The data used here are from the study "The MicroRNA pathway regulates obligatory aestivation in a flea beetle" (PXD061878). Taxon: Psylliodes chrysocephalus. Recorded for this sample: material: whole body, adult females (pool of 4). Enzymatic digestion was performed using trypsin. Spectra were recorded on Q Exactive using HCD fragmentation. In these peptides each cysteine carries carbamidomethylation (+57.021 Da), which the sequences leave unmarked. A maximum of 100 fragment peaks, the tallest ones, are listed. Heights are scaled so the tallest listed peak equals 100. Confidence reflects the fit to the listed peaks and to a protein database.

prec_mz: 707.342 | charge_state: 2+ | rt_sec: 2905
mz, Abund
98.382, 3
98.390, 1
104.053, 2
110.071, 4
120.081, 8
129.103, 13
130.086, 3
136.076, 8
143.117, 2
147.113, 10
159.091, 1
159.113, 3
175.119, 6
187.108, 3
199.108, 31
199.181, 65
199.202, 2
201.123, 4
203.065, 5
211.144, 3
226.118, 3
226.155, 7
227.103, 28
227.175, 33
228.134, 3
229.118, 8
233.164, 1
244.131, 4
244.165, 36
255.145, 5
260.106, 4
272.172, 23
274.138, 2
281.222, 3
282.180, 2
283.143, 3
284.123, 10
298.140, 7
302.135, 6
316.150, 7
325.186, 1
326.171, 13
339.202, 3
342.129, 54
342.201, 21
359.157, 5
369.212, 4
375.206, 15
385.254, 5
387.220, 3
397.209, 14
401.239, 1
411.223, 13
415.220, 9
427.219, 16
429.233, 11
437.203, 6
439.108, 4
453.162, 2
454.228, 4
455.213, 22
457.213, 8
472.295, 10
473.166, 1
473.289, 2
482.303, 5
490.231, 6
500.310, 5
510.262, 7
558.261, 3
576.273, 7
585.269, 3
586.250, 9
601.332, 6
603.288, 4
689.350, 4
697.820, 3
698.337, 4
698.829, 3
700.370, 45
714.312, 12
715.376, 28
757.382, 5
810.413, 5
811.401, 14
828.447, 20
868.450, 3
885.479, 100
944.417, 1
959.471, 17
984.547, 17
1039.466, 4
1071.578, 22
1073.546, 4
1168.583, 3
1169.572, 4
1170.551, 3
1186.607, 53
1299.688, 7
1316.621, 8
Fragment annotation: 147.113 [y1]; 244.165 [y2]; 375.206 [y3]; 490.231 [y4]; 700.370 [y6]; 959.471 [y8]; 1316.621 [y11]; 227.103 [b2]; 342.129 [b3]; 455.213 [b4]; 586.250 [b5]; 714.312 [b6]; 1039.466 [b9]; 129.103 [y1-H2O]; 130.086 [y1-NH3]; 226.155 [y2-H2O]; 810.413 [y7-H2O]; 811.401 [y7-NH3]; 1169.572 [y10-H2O]; 1170.551 [y10-NH3]; 437.203 [b4-H2O]; 199.108 [a2]; 427.219 [a4]; 558.261 [a5]; 698.337 [prec-H2O++]; 698.829 [prec-NH3++]; 326.171 [int PID]; 339.202 [int QPI]; 454.228 [int QPID]; 457.213 [int PIDM]; 104.053 [immonium M]
ID: PEDLMQPIDMPK
ID confidence: 99%
Formula: C61H100N14O20S2
Explained intensity: 38%
Bond coverage: 10 of 11
Observed mass: 1412.669 Da
Stretches of unproven order: P7-I8